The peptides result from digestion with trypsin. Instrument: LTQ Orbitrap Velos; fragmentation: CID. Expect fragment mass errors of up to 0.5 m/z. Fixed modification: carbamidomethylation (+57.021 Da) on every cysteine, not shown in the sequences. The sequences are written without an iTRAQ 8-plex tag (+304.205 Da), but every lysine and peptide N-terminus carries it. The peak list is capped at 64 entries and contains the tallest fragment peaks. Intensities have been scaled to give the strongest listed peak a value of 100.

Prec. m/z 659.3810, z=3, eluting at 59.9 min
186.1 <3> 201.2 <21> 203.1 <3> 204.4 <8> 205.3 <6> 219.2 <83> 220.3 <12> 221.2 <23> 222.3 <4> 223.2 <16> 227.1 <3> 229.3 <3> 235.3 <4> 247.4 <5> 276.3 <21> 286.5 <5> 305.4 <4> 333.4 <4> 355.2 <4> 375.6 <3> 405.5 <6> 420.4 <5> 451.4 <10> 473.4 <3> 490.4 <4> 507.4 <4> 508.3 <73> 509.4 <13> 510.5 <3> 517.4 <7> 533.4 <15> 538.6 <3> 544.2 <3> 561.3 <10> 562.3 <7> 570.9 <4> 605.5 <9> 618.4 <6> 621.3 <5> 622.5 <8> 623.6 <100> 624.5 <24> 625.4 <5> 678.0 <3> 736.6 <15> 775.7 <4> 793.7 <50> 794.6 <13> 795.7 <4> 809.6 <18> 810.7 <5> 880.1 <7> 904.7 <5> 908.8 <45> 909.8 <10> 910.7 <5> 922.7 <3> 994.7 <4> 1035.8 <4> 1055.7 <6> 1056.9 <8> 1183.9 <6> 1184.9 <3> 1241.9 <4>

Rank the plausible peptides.
DILYVFQGIDGK, probability 0.99

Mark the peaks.
623.6 y3, 508.3 y2, 793.7 y5, 908.8 b5, 624.5 y3 M+1, 809.6 b4, 533.4 b2, 736.6 y4, 509.4 y2 M+1, 794.6 y5 M+1, 909.8 b5 M+1, 451.4 y1, 605.5 y3-H2O, 1183.9 b7, 1055.7 b6, 420.4 b1, 904.7 y6-NH3, 810.7 b4 M+1, 1184.9 b7 M+1

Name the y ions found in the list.
y1, y2, y3, y4 and y5.

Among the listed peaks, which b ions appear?
b1, b2, b4, b5, b6 and b7.